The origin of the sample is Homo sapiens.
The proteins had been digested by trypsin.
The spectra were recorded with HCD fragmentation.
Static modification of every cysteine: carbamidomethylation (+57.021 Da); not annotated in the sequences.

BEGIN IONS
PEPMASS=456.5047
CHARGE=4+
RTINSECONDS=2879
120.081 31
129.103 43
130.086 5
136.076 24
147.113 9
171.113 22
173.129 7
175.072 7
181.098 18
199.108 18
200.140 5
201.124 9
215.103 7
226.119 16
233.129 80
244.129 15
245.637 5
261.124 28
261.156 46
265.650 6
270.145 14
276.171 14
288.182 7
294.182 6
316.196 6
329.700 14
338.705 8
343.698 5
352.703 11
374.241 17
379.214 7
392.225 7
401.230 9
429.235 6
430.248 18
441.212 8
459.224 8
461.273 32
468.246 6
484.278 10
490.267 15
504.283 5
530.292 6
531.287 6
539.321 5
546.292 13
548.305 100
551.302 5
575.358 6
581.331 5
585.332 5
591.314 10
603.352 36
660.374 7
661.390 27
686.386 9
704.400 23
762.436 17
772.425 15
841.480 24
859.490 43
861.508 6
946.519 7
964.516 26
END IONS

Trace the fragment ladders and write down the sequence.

In neutral form, the 4+ precursor at m/z 456.5047 has a mass of 1821.990 Da.

y series, read from the C-terminus, starting from water plus a proton (19.018):
y1 147.113: +128.095 = K
y2 261.156: +114.043 = N
y3 374.241: +113.085 = L/I
y4 461.273: +87.032 = S
y5 548.305: +87.032 = S
y6 661.390: +113.085 = L/I
y7 762.436: +101.046 = T
y8 859.490: +97.054 = P
Final y -> MH+: 963.51 = residues not identified by this step

b series, N-terminal residue first, counted from a proton (1.007):
b2 276.171: +275.164 = a gap that fits F + K (order open)
b4 490.267: +214.096 = a gap that fits D + V (order open)
b5 603.352: +113.085 = L/I
b6 704.400: +101.048 = T
b8 964.516: +260.116 = a gap that fits L/I + M(+15.99), or P + Y (order open)

Partial sequence: <gap 275.164><gap 214.096>LT<gap 260.116>PTLSSLNK. Any L could be I.

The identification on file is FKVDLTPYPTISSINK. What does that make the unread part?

275.164 = FK (calculated 275.163)
214.096 = VD (calculated 214.095)
260.116 = PY (calculated 260.116)
Its calculated mass is 1821.988 Da, and the precursor gives 1821.990.

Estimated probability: 99%
Ion assignments: 548.31 (y5); 233.13 (internal PY-CO); 261.16 (y2); 859.49 (y8); 129.10 (y1-H2O); 603.35 (b5); 461.27 (y4); 120.08 (imm(F)); 261.12 (internal PY); 661.39 (y6); 964.52 (b8); 841.48 (y8-H2O); 136.08 (imm(Y)); 704.40 (b6); 171.11 (internal TP-CO); 181.10 (internal TP-H2O); 199.11 (internal TP); 430.25 (y8^2); 762.44 (y7); 374.24 (y3); 244.13 (y2-NH3); 490.27 (b4); 276.17 (b2); 352.70 (b6^2); 686.39 (b6-H2O); 147.11 (y1); 201.12 (internal IS); 401.23 (b7^2); 459.22 (internal TPYP); 173.13 (internal IS-CO); 392.23 (b7-H2O^2); 175.07 (internal SS); 215.10 (internal VD); 575.36 (a5); 265.65 (y5-H2O^2); 530.29 (y5-H2O); 429.24 (internal VDLT); 531.29 (b9^2); 245.64 (b4^2); 551.30 (y10-H2O^2); 130.09 (y1-NH3); 343.70 (b6-H2O^2)